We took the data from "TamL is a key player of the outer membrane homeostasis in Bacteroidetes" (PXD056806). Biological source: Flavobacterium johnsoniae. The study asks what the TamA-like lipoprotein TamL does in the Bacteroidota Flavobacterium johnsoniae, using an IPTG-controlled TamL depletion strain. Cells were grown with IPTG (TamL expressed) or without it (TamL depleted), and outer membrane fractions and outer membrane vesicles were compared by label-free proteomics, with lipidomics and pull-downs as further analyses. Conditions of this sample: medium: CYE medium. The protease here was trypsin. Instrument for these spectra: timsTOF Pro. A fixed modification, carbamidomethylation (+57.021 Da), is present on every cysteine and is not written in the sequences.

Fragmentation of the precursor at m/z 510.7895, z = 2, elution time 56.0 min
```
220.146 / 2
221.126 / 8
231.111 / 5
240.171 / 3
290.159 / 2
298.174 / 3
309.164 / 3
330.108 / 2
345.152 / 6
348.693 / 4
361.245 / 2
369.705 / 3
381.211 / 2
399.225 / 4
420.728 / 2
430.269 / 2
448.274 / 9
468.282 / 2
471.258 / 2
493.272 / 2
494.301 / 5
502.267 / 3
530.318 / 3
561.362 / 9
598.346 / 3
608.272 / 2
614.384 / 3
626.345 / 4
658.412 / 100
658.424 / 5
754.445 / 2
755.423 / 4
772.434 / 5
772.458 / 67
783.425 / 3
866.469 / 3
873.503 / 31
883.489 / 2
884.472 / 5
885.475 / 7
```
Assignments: 361.245 is y3+ +TLK | 448.274 is y4+ +S | 561.362 is y5+ +I | 658.412 is y6+ +P | 772.458 is y7+ +N | 873.503 is y8+ +T | 430.269 is y4-H2O+ | 754.445 is y7-H2O+ | 755.423 is y7-NH3+ | 231.111 is b2-H2O+ | 345.152 is b3-H2O+ | 221.126 is a2+ | 298.174 is int(PIS) | 399.225 is int(PIST)
Proposed sequence: FTNPISTLK
Confidence: 99%
Modifications: none | Error: -0.7 ppm | Intensity explained: 75% | Bonds covered: 6 of 8 | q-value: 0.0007 | Cleavage: one end was not made by the enzyme